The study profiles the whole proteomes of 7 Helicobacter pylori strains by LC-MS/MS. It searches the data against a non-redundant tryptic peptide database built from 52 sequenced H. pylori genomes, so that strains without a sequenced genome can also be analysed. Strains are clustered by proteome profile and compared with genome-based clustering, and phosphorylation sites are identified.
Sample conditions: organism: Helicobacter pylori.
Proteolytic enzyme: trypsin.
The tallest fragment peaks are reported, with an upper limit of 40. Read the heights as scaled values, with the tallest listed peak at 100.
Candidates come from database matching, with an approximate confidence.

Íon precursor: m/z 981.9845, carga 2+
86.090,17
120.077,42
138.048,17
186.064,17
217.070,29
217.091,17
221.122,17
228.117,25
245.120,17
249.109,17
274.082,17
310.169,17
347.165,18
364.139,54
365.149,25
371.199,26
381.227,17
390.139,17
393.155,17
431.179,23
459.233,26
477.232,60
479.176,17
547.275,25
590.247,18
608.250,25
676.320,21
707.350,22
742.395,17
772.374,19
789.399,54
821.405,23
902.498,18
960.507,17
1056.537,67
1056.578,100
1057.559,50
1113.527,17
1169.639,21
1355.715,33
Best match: SEFLMADIPGIIEGASQGK, high
Modified residues: none
Elemental formula: C86H139N21O29S
Calculated monoisotopic mass: 1961.9768 Da
Mass error: -11.4 ppm
Bonds covered: 8 of 18
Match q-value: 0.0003
Identified fragments: 547.28: y6; 676.32: y7; 789.40: y8; 902.50: y9; 1056.58: y11; 1169.64: y12; 1355.72: y14; 477.23: b4; 772.37: y8-NH3; 120.08: imm. F